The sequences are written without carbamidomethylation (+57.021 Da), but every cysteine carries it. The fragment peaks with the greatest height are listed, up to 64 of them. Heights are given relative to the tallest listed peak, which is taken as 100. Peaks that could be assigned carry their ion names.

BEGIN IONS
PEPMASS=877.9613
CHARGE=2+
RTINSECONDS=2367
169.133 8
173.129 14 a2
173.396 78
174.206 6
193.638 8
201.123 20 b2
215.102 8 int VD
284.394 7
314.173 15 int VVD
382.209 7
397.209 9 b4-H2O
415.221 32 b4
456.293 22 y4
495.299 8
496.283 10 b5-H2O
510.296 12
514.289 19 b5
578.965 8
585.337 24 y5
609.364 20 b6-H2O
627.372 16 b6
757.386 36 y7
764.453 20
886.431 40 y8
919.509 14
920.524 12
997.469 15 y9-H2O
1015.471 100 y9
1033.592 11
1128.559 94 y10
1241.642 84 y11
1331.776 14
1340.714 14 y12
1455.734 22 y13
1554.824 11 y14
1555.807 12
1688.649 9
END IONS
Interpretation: TVVDVLIEEGN(deam)EPALR (very strong)
Modified residues: deamidation on N11
Monoisotopic mass: 1753.9098 Da
Mass error: -1.0 ppm
Matched intensity: 73%
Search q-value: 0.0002

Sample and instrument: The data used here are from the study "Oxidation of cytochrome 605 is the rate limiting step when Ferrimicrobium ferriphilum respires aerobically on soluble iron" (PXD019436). Taxon: Ferrimicrobium acidiphilum DSM 19497. Digestion: trypsin. Measured on Orbitrap Fusion (HCD).